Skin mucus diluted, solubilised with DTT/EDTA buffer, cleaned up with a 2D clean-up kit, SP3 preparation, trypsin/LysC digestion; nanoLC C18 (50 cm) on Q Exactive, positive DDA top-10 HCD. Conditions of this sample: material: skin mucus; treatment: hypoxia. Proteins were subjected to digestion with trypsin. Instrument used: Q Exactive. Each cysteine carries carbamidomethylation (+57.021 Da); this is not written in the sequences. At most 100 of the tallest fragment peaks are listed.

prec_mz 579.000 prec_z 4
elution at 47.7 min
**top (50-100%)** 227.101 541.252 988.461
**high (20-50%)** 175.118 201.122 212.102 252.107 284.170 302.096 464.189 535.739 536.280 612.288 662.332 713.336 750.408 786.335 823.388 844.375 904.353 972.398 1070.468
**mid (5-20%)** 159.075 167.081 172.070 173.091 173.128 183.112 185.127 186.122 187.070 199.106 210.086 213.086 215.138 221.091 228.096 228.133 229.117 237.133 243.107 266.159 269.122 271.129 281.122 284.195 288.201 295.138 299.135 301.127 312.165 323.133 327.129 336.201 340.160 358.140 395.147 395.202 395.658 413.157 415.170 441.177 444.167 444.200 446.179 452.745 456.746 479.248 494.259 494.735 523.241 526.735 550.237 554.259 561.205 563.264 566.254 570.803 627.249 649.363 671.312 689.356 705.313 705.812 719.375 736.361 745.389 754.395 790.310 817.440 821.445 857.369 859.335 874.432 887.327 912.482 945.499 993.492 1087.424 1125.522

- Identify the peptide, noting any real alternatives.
  YYHNPDNPNGAPEMTAPCHK 0.99

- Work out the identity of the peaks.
  int NGA 243.107 | y2-H2O 266.159 | int PNG 269.122 | y4++ 271.129 | y2 284.170 | a2 299.135 | b2 327.129 | int PNGA 340.160 | int PEM 358.140 | int PCH 395.147 | b6++ 395.658 | int YHN 415.170 | b7-NH3++ 444.167 | y3 444.200 | b3-H2O 446.179 | b3 464.189 | y4-H2O 523.241 | y9-H2O++ 526.735 | y9++ 535.739 | y4 541.252 | b4-NH3 561.205 | int PNGAPE 566.254 | y5 612.288 | y13++ 705.313 | y13++ isotope 705.812 | y6 713.336 | b6 790.310 | y7 844.375 | b7-NH3 887.327 | b7 904.353 | y9 1070.468